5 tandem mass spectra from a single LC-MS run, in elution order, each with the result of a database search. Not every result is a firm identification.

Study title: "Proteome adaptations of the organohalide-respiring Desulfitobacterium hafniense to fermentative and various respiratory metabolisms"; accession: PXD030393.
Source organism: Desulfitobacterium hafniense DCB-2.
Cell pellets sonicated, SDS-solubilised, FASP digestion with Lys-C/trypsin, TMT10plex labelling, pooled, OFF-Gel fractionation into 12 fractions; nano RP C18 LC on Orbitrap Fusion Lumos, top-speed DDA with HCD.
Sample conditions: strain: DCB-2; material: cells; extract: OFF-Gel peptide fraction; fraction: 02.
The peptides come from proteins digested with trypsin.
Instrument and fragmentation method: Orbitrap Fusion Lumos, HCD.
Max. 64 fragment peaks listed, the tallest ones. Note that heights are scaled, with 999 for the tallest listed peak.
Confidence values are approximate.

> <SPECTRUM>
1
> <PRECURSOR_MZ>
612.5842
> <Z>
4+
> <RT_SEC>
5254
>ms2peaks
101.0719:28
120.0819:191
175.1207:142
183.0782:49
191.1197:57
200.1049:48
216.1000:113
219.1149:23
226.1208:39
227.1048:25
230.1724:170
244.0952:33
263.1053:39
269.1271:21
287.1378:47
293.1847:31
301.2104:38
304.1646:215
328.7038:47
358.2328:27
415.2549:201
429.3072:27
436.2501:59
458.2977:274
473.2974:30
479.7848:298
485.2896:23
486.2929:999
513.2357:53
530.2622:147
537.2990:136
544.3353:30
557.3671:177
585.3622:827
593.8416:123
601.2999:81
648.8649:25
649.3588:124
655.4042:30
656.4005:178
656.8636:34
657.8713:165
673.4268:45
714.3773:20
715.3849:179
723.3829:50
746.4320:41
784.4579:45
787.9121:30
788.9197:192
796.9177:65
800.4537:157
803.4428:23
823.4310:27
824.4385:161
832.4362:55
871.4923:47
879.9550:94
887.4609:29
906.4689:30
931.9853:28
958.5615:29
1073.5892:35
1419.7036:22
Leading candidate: none found

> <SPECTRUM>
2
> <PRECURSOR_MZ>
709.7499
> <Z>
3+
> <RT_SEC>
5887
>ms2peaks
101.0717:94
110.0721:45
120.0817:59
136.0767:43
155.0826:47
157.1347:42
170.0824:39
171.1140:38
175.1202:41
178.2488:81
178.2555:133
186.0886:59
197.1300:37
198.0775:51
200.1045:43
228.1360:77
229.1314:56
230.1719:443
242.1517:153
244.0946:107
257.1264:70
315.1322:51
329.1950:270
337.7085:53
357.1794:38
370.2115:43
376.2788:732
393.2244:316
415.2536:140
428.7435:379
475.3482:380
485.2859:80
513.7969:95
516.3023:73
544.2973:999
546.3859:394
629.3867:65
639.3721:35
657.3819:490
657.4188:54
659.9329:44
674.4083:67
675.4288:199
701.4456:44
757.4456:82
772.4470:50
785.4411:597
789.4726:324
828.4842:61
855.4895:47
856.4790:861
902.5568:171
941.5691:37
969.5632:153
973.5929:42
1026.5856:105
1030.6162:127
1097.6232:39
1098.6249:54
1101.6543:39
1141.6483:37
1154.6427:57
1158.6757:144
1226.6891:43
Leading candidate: [TMT6plex]-GGAELQAIGAGALNQ[Deamidated]AVK[TMT6plex], probability 98%
Theoretical neutral mass: 2126.2101 Da | Cleavages seen: 15 of 17
Annotation: 101.0717 (immonium Q) | 171.1140 (IG internal) | 186.0886 (GAG internal) | 200.1045 (QA internal) | 228.1360 (LN internal) | 230.1719 (whole tag) | 242.1517 (LQ internal) | 244.0946 (NQ[Deamidated] internal) | 257.1264 (GAGA internal) | 315.1322 (NQ[Deamidated]A internal) | 357.1794 (LNQ[Deamidated] internal) | 370.2115 (QAIG internal) | 376.2788 (y1) | 415.2536 (b3) | 475.3482 (y2) | 516.3023 (a4) | 544.2973 (b4) | 546.3859 (y3) | 629.3867 (a5) | 639.3721 (b5-H2O) | 657.3819 (b5) | 657.4188 (y4-H2O) | 675.4288 (y4) | 757.4456 (a6) | 772.4470 (y5-NH3) | 785.4411 (b6) | 789.4726 (y5) | 828.4842 (a7) | 856.4790 (b7) | 902.5568 (y6) | 941.5691 (a8) | 969.5632 (b8) | 973.5929 (y7) | 1026.5856 (b9) | 1030.6162 (y8) | 1097.6232 (b10) | 1101.6543 (y9) | 1141.6483 (y10-NH3) | 1154.6427 (b11) | 1158.6757 (y10)

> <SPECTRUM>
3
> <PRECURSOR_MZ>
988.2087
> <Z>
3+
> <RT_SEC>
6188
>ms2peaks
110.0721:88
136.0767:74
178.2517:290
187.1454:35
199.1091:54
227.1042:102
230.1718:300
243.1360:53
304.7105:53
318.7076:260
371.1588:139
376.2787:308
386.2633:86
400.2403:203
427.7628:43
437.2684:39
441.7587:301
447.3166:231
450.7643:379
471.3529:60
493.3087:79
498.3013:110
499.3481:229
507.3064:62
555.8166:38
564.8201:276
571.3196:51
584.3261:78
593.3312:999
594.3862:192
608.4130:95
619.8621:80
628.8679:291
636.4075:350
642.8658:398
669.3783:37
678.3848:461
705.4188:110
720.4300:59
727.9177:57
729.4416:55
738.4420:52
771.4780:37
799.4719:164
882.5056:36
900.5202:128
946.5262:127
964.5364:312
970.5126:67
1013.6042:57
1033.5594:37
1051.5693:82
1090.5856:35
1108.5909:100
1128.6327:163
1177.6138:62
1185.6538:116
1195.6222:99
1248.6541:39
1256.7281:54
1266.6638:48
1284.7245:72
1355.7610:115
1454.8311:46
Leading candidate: [TMT6plex]-VGLHYTIDGVAVIEASGSP[Oxidation]EQFAK[TMT6plex], probability 55%; else other, probability 45%
Annotation: 110.0721 (immonium H) | 136.0767 (immonium Y) | 230.1718 (whole tag) | 243.1360 (IE internal) | 318.7076 (b4²⁺) | 371.1588 (P[Oxidation]EQ internal) | 376.2787 (y1) | 386.2633 (b2) | 400.2403 (b5²⁺) | 441.7587 (b6-H2O²⁺) | 447.3166 (y2) | 450.7643 (b6²⁺) | 471.3529 (a3) | 498.3013 (b7-H2O²⁺) | 499.3481 (b3) | 507.3064 (b7²⁺) | 555.8166 (b8-H2O²⁺) | 564.8201 (b8²⁺) | 584.3261 (b9-H2O²⁺) | 593.3312 (b9²⁺) | 594.3862 (y3) | 608.4130 (a4) | 636.4075 (b4) | 642.8658 (b10²⁺) | 669.3783 (b11-H2O²⁺) | 678.3848 (b11²⁺) | 705.4188 (y4-NH3) | 727.9177 (b12²⁺) | 771.4780 (a5) | 799.4719 (b5) | 882.5056 (b6-H2O) | 900.5202 (b6) | 946.5262 (y6-H2O) | 964.5364 (y6) | 1013.6042 (b7) | 1033.5594 (y7-H2O) | 1051.5693 (y7) | 1090.5856 (y8-H2O) | 1108.5909 (y8) | 1128.6327 (b8) | 1177.6138 (y9-H2O) | 1185.6538 (b9) | 1195.6222 (y9) | 1248.6541 (y10-H2O) | 1256.7281 (a10) | 1266.6638 (y10) | 1284.7245 (b10) | 1355.7610 (b11) | 1454.8311 (b12)

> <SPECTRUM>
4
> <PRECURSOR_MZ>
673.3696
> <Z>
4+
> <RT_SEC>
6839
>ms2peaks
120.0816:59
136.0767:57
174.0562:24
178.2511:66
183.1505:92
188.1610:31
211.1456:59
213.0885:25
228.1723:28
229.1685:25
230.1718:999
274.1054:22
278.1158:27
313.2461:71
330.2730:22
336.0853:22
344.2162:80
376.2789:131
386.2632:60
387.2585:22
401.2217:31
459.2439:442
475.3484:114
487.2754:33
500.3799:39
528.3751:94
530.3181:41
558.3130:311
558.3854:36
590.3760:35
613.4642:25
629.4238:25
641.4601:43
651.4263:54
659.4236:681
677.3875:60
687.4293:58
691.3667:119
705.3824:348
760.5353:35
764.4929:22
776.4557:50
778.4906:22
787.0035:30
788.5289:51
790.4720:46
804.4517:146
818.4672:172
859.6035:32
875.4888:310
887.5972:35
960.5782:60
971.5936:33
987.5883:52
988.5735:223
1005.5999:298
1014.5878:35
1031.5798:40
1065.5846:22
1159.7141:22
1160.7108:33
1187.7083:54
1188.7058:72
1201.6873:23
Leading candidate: [TMT6plex]-EQFGLPIVAYNVSGEYAM[Oxidation]VK[TMT6plex] selected as M+1, probability 85%; else other, probability 15%
Theoretical neutral mass: 2688.4239 Da | Cleavages seen: 6 of 19
Annotation: 120.0816 (immonium F) | 136.0767 (immonium Y) | 230.1718 (whole tag) | 376.2789 (y1) | 475.3484 (y2) | 487.2754 (b2) | 558.3854 (y3-CH4SO) | 629.4238 (y4-CH4SO) | 691.3667 (b4) | 776.4557 (a5) | 804.4517 (b5) | 1014.5878 (b7) | 1065.5846 (y8-CH4SO)

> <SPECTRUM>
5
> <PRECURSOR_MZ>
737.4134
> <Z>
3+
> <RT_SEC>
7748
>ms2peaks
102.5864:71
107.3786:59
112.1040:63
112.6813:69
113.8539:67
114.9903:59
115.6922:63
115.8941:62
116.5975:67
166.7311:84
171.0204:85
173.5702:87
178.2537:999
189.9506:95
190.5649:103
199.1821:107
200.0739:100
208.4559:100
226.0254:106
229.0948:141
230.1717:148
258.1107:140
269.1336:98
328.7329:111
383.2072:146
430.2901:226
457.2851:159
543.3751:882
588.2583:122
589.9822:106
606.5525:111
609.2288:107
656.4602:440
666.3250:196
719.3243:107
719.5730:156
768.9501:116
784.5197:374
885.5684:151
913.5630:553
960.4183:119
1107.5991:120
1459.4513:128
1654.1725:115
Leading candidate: [TMT6plex]-TVLIQELINNIAM[Oxidation]EHGGL, probability 90%
Theoretical neutral mass: 2209.1979 Da | Cleavages seen: 6 of 17 | Cleavage: one end was not made by the enzyme
Annotation: 230.1717 (whole tag) | 383.2072 (y4) | 430.2901 (b2) | 543.3751 (b3) | 656.4602 (b4) | 666.3250 (y7-CH4SO) | 784.5197 (b5) | 885.5684 (a6) | 913.5630 (b6)